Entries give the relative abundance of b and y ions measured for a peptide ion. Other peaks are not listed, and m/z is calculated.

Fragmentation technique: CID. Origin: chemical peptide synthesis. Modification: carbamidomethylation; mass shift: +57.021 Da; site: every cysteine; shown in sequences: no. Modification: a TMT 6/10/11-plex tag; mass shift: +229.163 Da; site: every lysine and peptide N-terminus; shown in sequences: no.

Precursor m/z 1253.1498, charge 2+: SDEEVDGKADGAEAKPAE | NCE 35
432.229|5.0 [b2]
558.790|2.0 [y9++]
561.272|4.0 [b3]
673.408|7.0 [y4]
690.314|5.0 [b4]
744.445|15.0 [y5]
752.880|2.0 [b10++]
772.938|1.0 [y11++]
789.383|17.0 [b5]
801.449|36.0 [y12++]
816.909|1.0 [b12++]
858.962|5.0 [y13++]
873.488|6.0 [y6]
881.431|2.0 [b13++]
904.410|49.0 [b6]
908.496|3.0 [y14++]
944.525|3.0 [y7]
961.431|3.0 [b7]
973.018|4.0 [y15++]
1001.547|75.0 [y8]
1037.539|10.0 [y16++]
1095.578|100.0 [b15++]
1116.573|5.0 [y9]
1144.105|5.0 [b16++]
1179.623|24.0 [b17++]
1187.611|7.0 [y10]
1318.689|8.0 [b8]
1389.726|7.0 [b9]
1504.753|64.0 [b10]
1544.868|1.0 [y11]
1561.775|2.0 [b11]
1601.890|34.0 [y12]
1632.812|3.0 [b12]
1716.917|7.0 [y13]
1761.854|6.0 [b13]
1815.985|3.0 [y14]
1832.891|5.0 [b14]
1945.028|1.0 [y15]

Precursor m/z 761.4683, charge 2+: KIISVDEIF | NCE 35
408.213|1.0 [y3]
450.818|4.0 [b4++]
500.352|4.0 [b5++]
557.865|35.0 [b6++]
587.428|2.0 [b1]
622.308|100.0 [y5]
678.929|46.0 [b8++]
700.512|2.0 [b2]
813.596|3.0 [b3]
900.628|1.0 [b4]
999.697|1.0 [b5]
1114.724|2.0 [b6]
1243.766|4.0 [b7]

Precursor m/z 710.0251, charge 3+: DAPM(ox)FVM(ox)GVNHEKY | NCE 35
403.224|4.2 [y4++]
416.234|4.2 [b2]
460.245|4.2 [y5++]
538.290|8.3 [y7++]
539.339|12.5 [y2]
611.808|4.2 [y8++]
660.322|8.3 [b4]
661.342|12.5 [y9++]
668.382|100.0 [y3]
795.368|4.2 [b12++]
805.441|8.3 [y4]
807.391|8.3 [b5]
906.459|4.2 [b6]
919.484|12.5 [y5]
1075.573|4.2 [y7]

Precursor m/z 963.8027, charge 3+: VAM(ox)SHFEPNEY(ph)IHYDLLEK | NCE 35
329.239|8.0 [b1]
376.276|44.0 [y1]
386.205|4.0 [b5++]
400.276|8.0 [b2]
423.760|2.0 [y5++]
459.739|4.0 [b6++]
505.318|29.0 [y2]
524.260|11.0 [b7++]
547.311|6.0 [b3]
572.787|6.0 [b8++]
573.821|12.0 [y7++]
618.402|31.0 [y3]
629.808|10.0 [b9++]
630.363|9.0 [y8++]
634.343|6.0 [b4]
694.329|7.0 [b10++]
731.486|46.0 [y4]
751.878|18.0 [y9++]
771.402|12.0 [b5]
815.844|36.0 [b11++]
816.400|27.0 [y10++]
846.513|80.0 [y5]
872.386|53.0 [b12++]
873.421|34.0 [y11++]
918.471|34.0 [b6]
921.947|100.0 [y12++]
940.916|51.0 [b13++]
986.469|5.0 [y13++]
1009.577|65.0 [y6]
1022.447|22.0 [b14++]
1047.513|73.0 [b7]
1060.003|14.0 [y14++]
1079.961|26.0 [b15++]
1128.532|16.0 [y15++]
1136.503|14.0 [b16++]
1144.566|11.0 [b8]
1146.636|45.0 [y7]
1172.048|9.0 [y16++]
1193.045|31.0 [b17++]
1245.566|8.0 [y17++]
1257.566|20.0 [b18++]
1258.609|14.0 [b9]
1259.720|15.0 [y8]
1281.085|8.0 [y18++]
1387.651|5.0 [b10]
1502.749|3.0 [y9]
1631.792|3.0 [y10]
1743.765|8.0 [b12]
1745.835|2.0 [y11]
1842.888|5.0 [y12]

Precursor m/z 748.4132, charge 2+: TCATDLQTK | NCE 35
331.218|8.0 [b1]
376.276|15.0 [y1]
477.323|22.0 [y2]
491.249|7.0 [b2]
562.286|10.0 [b3]
605.382|14.0 [y3]
663.333|8.0 [b4]
718.466|99.0 [y4]
778.360|100.0 [b5]
833.493|11.0 [y5]
891.444|15.0 [b6]
934.541|16.0 [y6]
1005.578|13.0 [y7]
1019.503|19.0 [b7]
1120.551|9.0 [b8]
1165.608|14.0 [y8]

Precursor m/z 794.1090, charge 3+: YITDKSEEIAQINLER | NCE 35
393.234|19.2 [b1]
417.246|4.1 [y3]
478.780|4.1 [y8++]
506.318|13.7 [b2]
531.289|8.2 [y4]
540.329|15.1 [b5++]
583.845|9.6 [b6++]
607.365|5.5 [b3]
644.373|11.0 [y5]
648.366|30.1 [b7++]
712.887|54.8 [b8++]
722.392|100.0 [b4]
769.429|28.8 [b9++]
772.431|17.8 [y6]
804.948|27.4 [b10++]
829.967|98.6 [y12++]
843.468|27.4 [y7]
868.977|74.0 [b11++]
887.481|11.0 [y13++]
925.519|23.3 [b12++]
938.005|37.0 [y14++]
956.552|24.7 [y8]
982.541|16.4 [b13++]
994.547|45.2 [y15++]
1039.083|13.7 [b14++]
1085.595|19.2 [y9]
1103.604|37.0 [b15++]
1214.638|6.8 [y10]
1301.670|6.8 [y11]
1424.767|1.4 [b8]
1608.889|1.4 [b10]